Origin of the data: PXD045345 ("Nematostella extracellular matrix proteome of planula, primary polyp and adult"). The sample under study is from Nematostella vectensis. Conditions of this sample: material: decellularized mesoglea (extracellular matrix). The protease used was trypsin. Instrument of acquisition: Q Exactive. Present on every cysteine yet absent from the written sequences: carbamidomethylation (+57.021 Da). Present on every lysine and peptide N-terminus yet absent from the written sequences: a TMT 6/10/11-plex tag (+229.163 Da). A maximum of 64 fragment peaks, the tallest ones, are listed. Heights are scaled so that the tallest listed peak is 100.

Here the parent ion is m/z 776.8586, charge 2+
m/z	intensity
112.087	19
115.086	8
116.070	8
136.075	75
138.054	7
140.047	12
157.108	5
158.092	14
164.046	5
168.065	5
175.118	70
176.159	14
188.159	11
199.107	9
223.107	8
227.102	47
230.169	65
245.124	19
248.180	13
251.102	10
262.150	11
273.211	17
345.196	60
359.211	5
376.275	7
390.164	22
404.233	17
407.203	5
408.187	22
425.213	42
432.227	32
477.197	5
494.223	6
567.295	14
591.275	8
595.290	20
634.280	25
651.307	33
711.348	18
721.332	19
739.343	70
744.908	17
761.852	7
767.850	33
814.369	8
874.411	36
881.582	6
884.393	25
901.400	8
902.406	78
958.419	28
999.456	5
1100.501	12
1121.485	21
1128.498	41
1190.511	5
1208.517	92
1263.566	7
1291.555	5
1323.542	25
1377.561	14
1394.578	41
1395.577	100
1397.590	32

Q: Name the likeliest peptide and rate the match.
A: DSYGSYPEYSR
Match probability: 99%

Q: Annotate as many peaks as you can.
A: 1208.52 = y10; 902.41 = b6; 136.08 = imm Y; 739.34 = b5; 175.12 = y1; 230.17 = intact tag; 345.20 = b1; 227.10 = int PE; 425.21 = y3; 1128.50 = b8; 874.41 = a6; 651.31 = y5; 767.85 = parent-H2O++; 432.23 = b2; 958.42 = y8; 634.28 = y5-NH3; 884.39 = b6-H2O; 390.16 = int YPE; 408.19 = y3-NH3; 1121.49 = y9; 595.29 = b3; 112.09 = imm R-NH3; 245.12 = y2-NH3; 721.33 = b5-H2O; 711.35 = a5; 404.23 = a2; 567.30 = a3; 158.09 = y1-NH3; 1100.50 = a8; 262.15 = y2; 251.10 = int SY; 199.11 = int PE-CO; 901.40 = y7; 814.37 = y6; 223.11 = int SY-CO; 1263.57 = a9; 157.11 = y1-H2O; 477.20 = int SYPE; 407.20 = y3-H2O; 999.46 = b7; 1190.51 = y10-H2O; 1291.56 = b9